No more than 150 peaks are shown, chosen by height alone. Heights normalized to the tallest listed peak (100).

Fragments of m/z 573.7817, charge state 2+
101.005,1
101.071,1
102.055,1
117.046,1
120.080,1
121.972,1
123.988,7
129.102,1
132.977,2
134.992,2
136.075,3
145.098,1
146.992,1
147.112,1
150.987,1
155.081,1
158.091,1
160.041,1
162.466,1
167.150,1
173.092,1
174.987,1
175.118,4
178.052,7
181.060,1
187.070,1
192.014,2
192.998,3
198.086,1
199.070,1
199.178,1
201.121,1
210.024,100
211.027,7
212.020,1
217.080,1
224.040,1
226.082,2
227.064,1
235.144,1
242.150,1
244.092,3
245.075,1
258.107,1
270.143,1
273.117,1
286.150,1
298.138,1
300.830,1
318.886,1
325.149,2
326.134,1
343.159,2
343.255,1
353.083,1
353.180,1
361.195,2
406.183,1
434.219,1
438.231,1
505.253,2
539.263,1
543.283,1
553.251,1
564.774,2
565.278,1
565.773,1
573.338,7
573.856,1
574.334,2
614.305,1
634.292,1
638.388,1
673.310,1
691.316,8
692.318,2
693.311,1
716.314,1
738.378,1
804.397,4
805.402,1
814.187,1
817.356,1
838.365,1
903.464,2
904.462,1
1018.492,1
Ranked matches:
1. QDVLGEAMQR [0.99]
PTMs: none
Formula: C46H79N15O17S
Calculated mass: 1145.5499 Da
Backbone bonds with an ion: 8 of 9
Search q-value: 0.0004
Neutral mass: 1145.549 Da
Peak labels:
  175.12 y1
  434.22 y3
  505.25 y4
  634.29 y5
  691.32 y6
  804.40 y7
  903.46 y8
  1018.49 y9
  244.09 b2
  343.16 b3
  158.09 y1-NH3
  286.15 y2-NH3
  673.31 y6-H2O
  226.08 b2-H2O
  227.06 b2-NH3
  325.15 b3-H2O
  326.13 b3-NH3
  438.23 b4-H2O
  101.07 a1
  564.77 prec-H2O^2+
  102.06 Imm-E
  565.28 prec-H2O^2+ isotope
  692.32 y6 isotope
  805.40 y7 isotope
  904.46 y8 isotope

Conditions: The digesting enzyme was trypsin. Acquired on Q Exactive HF.